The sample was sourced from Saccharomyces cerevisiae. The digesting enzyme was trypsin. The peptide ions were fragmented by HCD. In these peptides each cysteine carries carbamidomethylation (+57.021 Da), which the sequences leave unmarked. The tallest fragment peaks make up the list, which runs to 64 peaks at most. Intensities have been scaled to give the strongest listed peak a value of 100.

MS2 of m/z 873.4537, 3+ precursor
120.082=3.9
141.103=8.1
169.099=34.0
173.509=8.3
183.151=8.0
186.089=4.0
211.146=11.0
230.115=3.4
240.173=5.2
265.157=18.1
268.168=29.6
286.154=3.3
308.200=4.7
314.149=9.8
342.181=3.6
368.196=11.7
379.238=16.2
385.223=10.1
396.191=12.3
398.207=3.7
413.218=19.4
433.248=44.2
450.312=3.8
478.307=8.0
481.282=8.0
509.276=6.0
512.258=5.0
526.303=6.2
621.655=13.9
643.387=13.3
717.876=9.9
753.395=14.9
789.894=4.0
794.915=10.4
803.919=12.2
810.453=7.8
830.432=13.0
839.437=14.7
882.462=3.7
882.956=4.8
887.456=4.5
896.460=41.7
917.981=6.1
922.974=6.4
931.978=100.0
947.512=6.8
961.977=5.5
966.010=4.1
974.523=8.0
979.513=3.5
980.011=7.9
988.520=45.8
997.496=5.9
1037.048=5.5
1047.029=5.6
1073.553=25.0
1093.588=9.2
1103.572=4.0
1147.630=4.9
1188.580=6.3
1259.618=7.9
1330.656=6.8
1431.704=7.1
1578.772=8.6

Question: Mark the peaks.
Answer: y4 = 512.258, y7 +DVI = 839.437, y9 +PH = 1073.553, y10 +D = 1188.580, y11 +A = 1259.618, y12 +A = 1330.656, y13 +T = 1431.704, y14 +F = 1578.772, y14 2+ = 789.894, y18 2+ = 961.977, y20 2+ +VA = 1047.029, y21 2+ +I = 1103.572, b4 = 314.149, b5 +V = 413.218, b6 +I = 526.303, b5-NH3 = 396.191, b6-NH3 = 509.276, a4 = 286.154, a5 = 385.223, internal AGT = 230.115, internal GANV = 342.181, immonium F = 120.082

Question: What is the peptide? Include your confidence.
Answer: AGANVIVAGTSVFTAADPHDVISFMK (99%)

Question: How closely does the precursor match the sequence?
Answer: Error in ppm: +7.0 (calculated m/z 873.4476).

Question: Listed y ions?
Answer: y4, y7, y9, y10, y11, y12, y13, y14, y18, y20 and y21.

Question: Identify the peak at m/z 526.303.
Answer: That's b6 at m/z 526.303, in other words the first 6 residues (AGANVI), charge 1+.